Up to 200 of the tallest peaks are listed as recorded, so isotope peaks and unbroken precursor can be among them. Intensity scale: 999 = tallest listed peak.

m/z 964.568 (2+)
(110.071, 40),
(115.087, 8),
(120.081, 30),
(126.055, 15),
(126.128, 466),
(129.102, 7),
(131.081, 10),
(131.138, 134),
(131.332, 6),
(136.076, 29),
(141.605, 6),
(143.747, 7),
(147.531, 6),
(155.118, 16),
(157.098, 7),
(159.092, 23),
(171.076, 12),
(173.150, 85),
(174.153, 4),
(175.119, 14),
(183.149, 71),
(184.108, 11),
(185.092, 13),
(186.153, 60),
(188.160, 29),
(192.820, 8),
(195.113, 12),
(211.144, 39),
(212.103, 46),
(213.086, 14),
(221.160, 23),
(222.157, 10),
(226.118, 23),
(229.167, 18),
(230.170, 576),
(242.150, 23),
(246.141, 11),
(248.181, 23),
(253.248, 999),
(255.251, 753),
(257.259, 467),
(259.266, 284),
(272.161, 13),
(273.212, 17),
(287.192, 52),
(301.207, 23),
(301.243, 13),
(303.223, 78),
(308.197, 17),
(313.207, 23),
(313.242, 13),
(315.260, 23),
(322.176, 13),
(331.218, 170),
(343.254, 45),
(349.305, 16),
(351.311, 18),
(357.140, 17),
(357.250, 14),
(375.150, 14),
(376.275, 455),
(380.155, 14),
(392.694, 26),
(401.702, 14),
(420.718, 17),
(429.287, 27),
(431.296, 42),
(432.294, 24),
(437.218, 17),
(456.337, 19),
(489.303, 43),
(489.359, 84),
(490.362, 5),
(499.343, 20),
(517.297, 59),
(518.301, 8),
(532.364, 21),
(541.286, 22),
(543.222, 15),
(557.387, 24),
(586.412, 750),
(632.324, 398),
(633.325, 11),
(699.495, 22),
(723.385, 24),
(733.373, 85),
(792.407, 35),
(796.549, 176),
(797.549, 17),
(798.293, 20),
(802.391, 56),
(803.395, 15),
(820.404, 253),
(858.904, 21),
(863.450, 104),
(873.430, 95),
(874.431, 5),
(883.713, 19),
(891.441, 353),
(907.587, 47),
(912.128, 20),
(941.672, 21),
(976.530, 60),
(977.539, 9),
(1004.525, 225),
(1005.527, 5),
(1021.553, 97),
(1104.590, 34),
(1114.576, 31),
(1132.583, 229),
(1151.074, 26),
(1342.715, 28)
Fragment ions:
- 376.275: y1
- 489.359: y2
- 586.412: y3
- 699.495: y4
- 796.549: y5
- 331.218: b1
- 517.297: b2
- 632.324: b3
- 733.373: b4
- 820.404: b5
- 891.441: b6
- 1004.525: b7
- 1132.583: b8
- 1342.715: b10
- 907.587: y6-17
- 802.391: b5-18
- 873.430: b6-18
- 1114.576: b8-18
- 303.223: a1
- 489.303: a2
- 792.407: a5
- 863.450: a6
- 976.530: a7
- 1104.590: a8
- 183.149: int PL-28
- 211.144: int PL
- 226.118: int QP
- 242.150: int LQ
- 272.161: int SAL
- 308.197: int PLP
- 375.150: int DTSA
- 159.092: immonium W
- 230.170: intact tag
- 126.128: reporter
- 131.138: reporter
- 490.362: y2 13C
- 518.301: b2 13C
- 633.325: b3 13C
- 797.549: y5 13C
- 803.395: b5-18 13C
- 874.431: b6-18 13C
- 977.539: a7 13C
- 1005.527: b7 13C
Sequence: [TMT6plex]-TWDTSALQPLPLK[TMT6plex]
Chance of being right: 99%
Modified residues: a TMT 6/10/11-plex tag on the N-terminus and a TMT 6/10/11-plex tag on K13
Matched intensity: 58%
Bonds covered: 12 of 12
From protein: CBM20 domain-containing protein (KIW84_066600, A0A9D4WIK2)
Position in protein: 230-242
Protein's organism: Pisum sativum
Residues whose order the peaks leave open: none

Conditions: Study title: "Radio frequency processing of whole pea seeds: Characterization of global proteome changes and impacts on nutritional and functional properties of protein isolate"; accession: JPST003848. Sample organism: Lathyrus oleraceus subsp. oleraceus. Sample details: material: seed protein isolate. enzyme=trypsin. The measurements were made on Q Exactive.